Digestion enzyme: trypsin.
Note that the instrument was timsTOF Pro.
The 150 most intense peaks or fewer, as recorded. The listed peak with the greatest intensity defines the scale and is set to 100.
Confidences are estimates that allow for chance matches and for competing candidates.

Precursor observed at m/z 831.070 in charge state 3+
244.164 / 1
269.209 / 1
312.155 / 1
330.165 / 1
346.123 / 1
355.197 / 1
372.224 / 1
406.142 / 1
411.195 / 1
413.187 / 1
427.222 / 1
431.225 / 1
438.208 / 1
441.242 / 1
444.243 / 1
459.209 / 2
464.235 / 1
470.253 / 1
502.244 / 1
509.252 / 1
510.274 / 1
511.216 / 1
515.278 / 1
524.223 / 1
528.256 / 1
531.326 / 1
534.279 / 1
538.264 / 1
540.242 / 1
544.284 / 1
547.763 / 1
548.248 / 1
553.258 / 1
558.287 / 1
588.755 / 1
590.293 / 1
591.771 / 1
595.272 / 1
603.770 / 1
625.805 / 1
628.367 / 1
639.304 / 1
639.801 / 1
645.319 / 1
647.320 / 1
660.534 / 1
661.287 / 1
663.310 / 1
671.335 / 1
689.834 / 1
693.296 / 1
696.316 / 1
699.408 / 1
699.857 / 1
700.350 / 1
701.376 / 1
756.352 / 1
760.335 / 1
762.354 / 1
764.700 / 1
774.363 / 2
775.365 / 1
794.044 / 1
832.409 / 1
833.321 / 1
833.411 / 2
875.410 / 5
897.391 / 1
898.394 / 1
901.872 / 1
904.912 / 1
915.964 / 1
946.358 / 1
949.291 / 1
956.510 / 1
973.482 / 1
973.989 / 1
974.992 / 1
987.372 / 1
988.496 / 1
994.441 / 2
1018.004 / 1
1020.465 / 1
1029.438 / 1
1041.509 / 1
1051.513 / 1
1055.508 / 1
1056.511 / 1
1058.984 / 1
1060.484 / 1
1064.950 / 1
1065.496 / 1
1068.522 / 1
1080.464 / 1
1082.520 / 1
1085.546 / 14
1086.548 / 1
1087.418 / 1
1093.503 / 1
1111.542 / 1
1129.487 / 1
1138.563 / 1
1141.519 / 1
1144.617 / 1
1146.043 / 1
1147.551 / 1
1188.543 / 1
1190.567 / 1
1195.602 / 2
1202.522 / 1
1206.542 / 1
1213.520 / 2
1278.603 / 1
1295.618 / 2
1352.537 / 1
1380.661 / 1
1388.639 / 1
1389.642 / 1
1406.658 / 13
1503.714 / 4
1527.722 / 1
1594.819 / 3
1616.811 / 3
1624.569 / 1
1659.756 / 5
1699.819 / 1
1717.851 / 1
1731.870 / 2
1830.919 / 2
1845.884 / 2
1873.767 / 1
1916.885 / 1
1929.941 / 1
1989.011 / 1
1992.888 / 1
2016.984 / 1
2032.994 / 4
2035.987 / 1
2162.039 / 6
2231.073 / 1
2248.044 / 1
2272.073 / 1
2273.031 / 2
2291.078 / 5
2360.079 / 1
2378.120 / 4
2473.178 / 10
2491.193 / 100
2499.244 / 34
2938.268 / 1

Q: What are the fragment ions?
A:
2491.193,prec
1085.546,y10
1406.658,b13
2162.039,y20
875.410,y8
2291.078,y21
2378.120,y22
2032.994,y19
1503.714,b14
1616.811,b15
1594.819,y15
1731.870,y16
774.363,y7
1195.602,y11-H2O
459.209,b4
1830.919,y17
994.441,b9
645.319,y6
1388.639,b13-H2O
1717.851,b16
312.155,b3-H2O
1699.819,b16-H2O
2360.079,y22-H2O
897.391,b8
639.801,b12++
988.496,y9
558.287,y5
760.335,b7
2248.044,b21
1146.043,y21++
775.365,y7 13C
973.482,y18++
973.989,y18++ 13C
1916.885,b18-NH3
372.224,y3
1389.642,b13-H2O 13C
1086.548,y10 13C
1278.603,b12
330.165,b3
898.394,b8 13C
244.164,y2
671.335,y12++
538.264,b10-H2O++
915.964,y17++
355.197,y3-NH3
1380.661,y13-H2O
756.352,y7-H2O
438.208,y8++
1068.522,y10-NH3
346.123,int. SEE
1060.484,b20++
1093.503,b10
534.279,y10-H2O++

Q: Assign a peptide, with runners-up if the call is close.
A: {"ISEESDVHPVGQQPLTESGEQPK": "99%"}

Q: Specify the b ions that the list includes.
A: b3, b4, b7, b8, b9, b10, b12, b13, b14, b15, b16, b20 and b21.